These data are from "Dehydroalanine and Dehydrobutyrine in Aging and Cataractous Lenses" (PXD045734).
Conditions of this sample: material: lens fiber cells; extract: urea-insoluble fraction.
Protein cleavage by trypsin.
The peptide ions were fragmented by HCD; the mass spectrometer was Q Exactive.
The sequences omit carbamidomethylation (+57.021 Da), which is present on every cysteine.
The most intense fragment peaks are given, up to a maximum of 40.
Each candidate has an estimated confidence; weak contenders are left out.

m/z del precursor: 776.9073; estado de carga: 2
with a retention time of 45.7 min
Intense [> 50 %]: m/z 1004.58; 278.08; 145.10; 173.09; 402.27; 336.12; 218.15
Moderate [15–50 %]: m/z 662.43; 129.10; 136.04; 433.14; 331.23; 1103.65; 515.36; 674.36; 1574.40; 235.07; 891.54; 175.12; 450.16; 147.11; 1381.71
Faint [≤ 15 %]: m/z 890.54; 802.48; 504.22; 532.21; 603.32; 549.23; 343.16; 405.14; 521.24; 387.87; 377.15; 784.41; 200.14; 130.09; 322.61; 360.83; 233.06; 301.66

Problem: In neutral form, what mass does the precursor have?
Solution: M = (m/z − 1.00728) × 2 = 1551.800 Da.

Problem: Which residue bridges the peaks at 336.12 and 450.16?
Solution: The residue matching the gap of 114.04 is asparagine (N), residue mass 114.04.

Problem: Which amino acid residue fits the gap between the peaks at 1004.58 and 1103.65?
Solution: The separation is 99.07, consistent with valine (V) at residue mass 99.07.

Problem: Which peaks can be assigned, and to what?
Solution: 1004.58 [y9]; 278.08 [internal M[+31.9898]N]; 145.10 [a2]; 173.09 [b2]; 402.27 [y4]; 336.12 [b3]; 218.15 [y2]; 662.43 [y6]; 129.10 [y1-H2O]; 433.14 [b4-NH3]; 331.23 [y3]; 1103.65 [y10]; 515.36 [y5]; 235.07 [internal AM[+31.9898]]; 891.54 [y8 iso1]; 450.16 [b4]; 147.11 [y1]; 890.54 [y8]; 532.21 [b5-NH3]; 549.23 [b5]; 343.16 [internal NDL]; 521.24 [a5]; 377.15 [internal M[+31.9898]NV]; 200.14 [y2-H2O]; 130.09 [y1-NH3]

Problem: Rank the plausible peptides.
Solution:
- TAM[+31.9898]NVNDLFLAIAK: 90%

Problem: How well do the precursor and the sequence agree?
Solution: The calculated m/z equals 776.9056; accordingly, the error equals +2.2 ppm.

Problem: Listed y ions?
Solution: y1, y2, y3, y4, y5, y6, y8, y9 and y10.